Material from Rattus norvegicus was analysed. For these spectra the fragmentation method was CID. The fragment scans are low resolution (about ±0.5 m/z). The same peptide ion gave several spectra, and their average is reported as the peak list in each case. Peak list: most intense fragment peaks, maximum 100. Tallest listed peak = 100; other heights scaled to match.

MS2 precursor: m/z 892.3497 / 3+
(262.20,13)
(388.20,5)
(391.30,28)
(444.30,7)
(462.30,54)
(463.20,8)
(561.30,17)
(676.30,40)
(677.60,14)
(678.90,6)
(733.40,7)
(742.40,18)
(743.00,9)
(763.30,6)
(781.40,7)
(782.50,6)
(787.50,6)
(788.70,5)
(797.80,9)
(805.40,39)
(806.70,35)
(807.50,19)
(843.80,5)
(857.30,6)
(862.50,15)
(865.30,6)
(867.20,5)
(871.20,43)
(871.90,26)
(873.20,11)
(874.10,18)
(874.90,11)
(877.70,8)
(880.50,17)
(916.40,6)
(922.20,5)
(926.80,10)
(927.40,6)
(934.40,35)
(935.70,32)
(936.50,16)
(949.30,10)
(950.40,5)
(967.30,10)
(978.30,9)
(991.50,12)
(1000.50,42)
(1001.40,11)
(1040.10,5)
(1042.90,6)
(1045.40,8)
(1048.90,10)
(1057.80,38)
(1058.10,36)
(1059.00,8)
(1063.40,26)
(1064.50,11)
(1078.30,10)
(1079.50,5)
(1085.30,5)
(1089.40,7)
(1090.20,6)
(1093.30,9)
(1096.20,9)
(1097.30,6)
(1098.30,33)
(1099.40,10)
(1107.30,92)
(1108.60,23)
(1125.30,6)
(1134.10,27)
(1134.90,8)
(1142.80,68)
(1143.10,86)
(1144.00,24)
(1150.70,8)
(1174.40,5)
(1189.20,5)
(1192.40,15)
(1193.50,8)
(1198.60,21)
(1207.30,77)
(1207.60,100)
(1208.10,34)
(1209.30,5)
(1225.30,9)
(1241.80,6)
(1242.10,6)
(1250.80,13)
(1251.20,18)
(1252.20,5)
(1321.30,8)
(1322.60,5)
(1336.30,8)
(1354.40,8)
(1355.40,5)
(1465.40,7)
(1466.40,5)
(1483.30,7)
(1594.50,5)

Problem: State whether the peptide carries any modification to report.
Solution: Negative.

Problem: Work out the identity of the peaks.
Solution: 1207.60 b21++, 1107.30 b19++, 1143.10 b20++, 462.30 y4, 871.20 b15++, 1000.50 b17++, 676.30 y6, 805.40 y7, 1057.80 b18++, 934.40 y8, 806.70 b14++ or y21+++, 935.70 b16++, 391.30 y3 or b7++, 1134.10 b20-H2O++, 1063.40 y9, 1198.60 b21-H2O++, 742.40 b13++, 1251.20 b22++, 561.30 y5, 1192.40 y10, 862.50 b15-H2O++, 677.60 b12++, 262.20 y2, 991.50 b17-H2O++, 1064.50 y9 M+1, 926.80 b16-H2O++, 949.30 b9-H2O, 1048.90 b18-H2O++, 967.30 b9, 797.80 b14-H2O++, 463.20 y4 M+1, 1354.40 b12, 1193.50 y10 M+1, 1045.40 y9-H2O, 444.30 y4-H2O, 733.40 b13-H2O++, 1242.10 b22-H2O++, 763.30 b7-H2O, 916.40 y8-H2O, 1355.40 b12 M+1, 1174.40 y10-H2O

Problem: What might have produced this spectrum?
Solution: EEAHGEQGEEEEEEEEEDVAESR 0.99

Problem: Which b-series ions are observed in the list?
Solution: b9, b12, b13, b15, b16, b17, b18, b19, b20, b21 and b22.